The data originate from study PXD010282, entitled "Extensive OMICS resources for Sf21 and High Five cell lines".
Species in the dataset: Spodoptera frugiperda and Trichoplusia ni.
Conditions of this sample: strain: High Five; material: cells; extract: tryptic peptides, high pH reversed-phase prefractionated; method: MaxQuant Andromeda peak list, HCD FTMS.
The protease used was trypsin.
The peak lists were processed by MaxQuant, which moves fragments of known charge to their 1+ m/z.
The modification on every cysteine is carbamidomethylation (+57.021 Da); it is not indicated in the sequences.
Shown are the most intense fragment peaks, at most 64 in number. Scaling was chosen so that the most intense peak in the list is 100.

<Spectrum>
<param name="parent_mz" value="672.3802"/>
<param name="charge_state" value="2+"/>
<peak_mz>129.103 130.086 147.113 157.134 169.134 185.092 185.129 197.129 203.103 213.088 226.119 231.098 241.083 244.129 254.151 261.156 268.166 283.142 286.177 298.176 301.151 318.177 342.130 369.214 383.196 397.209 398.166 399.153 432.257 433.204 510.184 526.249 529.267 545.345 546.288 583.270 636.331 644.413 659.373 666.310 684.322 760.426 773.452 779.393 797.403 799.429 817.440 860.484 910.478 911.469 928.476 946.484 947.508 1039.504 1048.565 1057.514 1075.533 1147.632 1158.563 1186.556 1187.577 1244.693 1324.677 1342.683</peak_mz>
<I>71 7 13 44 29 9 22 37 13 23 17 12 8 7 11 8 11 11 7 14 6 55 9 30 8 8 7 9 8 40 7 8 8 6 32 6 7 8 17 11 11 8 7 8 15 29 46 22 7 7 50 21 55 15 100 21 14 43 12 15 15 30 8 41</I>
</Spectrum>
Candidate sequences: {"VPVTSSEVIAVSR": 0.99}
Theoretical neutral mass: 1342.7456 Da | Matched intensity: 31% | Species: Trichoplusia ni | Neutral mass: 1342.746 Da | Stretches of unproven order: A10-R13
Peak assignments: [(169.13, "a2"), (197.13, "b2"), (298.18, "internal PVT"), (432.26, "y4"), (545.35, "y5"), (644.41, "y6"), (773.45, "y7"), (799.43, "b8"), (860.48, "y8"), (947.51, "y9"), (1048.57, "y10"), (1147.63, "y11"), (1244.69, "y12")]